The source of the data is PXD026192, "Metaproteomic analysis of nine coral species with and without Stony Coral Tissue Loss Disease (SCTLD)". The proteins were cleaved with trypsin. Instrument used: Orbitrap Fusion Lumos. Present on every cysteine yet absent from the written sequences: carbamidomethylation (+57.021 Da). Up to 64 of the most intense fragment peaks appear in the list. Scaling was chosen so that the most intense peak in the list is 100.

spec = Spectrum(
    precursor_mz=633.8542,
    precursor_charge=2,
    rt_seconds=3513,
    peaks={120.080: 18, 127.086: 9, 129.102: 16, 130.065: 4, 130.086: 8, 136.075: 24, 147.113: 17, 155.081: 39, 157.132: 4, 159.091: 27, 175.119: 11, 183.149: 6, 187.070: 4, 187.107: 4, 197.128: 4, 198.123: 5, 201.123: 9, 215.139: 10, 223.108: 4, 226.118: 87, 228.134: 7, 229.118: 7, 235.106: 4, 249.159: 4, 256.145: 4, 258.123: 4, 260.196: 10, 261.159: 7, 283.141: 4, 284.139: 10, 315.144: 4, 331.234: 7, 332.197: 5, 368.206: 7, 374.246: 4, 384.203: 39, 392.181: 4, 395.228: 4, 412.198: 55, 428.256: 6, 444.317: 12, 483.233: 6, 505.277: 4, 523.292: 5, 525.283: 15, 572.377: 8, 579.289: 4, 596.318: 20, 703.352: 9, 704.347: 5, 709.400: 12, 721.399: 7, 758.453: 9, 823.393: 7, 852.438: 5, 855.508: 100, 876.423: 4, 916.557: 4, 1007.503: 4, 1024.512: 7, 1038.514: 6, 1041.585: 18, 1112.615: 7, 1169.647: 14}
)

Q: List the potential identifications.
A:
* PGAWPWQIALK [high]

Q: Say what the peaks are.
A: a2 at 127.086 | y1-H2O at 129.102 | y1-NH3 at 130.086 | y1 at 147.113 | b2 at 155.081 | imm W at 159.091 | a3 at 198.123 | b3 at 226.118 | int WP-CO at 256.145 | int AW at 258.123 | y2 at 260.196 | int WP at 284.139 | int WQ at 315.144 | y3 at 331.234 | a4 at 384.203 | b4 at 412.198 | y7^2 at 428.256 | y4 at 444.317 | int PWQI at 525.283 | y5 at 572.377 | int PWQIA at 596.318 | int PWQIAL at 709.400 | y6 at 758.453 | b7 at 823.393 | y7 at 855.508 | b9 at 1007.503 | y8 at 1041.585 | y9 at 1112.615 | y10 at 1169.647

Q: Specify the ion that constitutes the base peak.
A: m/z 855.508, ion y7, the last 7 residues (PWQIALK), charge 1+.

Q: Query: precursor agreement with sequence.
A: The m/z calculates to 633.8533, so the error is +1.4 ppm.